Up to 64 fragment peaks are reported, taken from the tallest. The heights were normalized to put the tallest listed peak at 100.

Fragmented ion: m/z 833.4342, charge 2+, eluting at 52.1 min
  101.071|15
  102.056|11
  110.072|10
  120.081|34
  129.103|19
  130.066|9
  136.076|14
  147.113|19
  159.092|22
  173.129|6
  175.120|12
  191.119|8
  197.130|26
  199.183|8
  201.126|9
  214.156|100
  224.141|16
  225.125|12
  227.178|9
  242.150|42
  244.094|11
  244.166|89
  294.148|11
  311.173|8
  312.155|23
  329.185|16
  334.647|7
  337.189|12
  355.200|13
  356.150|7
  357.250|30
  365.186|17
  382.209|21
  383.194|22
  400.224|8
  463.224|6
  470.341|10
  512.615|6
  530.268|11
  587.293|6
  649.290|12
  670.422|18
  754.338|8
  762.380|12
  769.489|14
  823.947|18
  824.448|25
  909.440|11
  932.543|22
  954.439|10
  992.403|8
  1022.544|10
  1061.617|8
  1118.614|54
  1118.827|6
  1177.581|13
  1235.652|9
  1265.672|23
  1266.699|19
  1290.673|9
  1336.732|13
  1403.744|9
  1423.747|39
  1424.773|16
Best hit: QLSAFGEYVAEILPK isolated at M+1
Certainty: 0.90
Modified residues: none
Molecular formula: C78H121N17O23
Matched peaks: a2 at 214.156, y2 at 244.166, y10 at 1118.614, b2 at 242.150, y13 at 1423.747, imm(F) at 120.081, y3 at 357.250, p-NH3++ at 824.448, b3-NH3 at 312.155, y11 at 1265.672, b4-NH3 at 383.194, y8 at 932.543, b4-H2O at 382.209, y1 at 147.113, y1-H2O at 129.103, y6 at 670.422, p-H2O++ at 823.947, b2-H2O at 224.141, b3 at 329.185, a1 at 101.071, imm(Y) at 136.076, y7 at 769.489, y12 at 1336.732, b2-NH3 at 225.125, b5-NH3 at 530.268, imm(E) at 102.056, y4 at 470.341, internal LS at 201.126, internal IL at 227.178, b13-H2O at 1403.744, internal IL-CO at 199.183, b3-H2O at 311.173, b4 at 400.224, internal LS-CO at 173.129, b6-NH3 at 587.293

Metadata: Sample species: Homo sapiens. Digestion protease: trypsin. Fragmentation = HCD.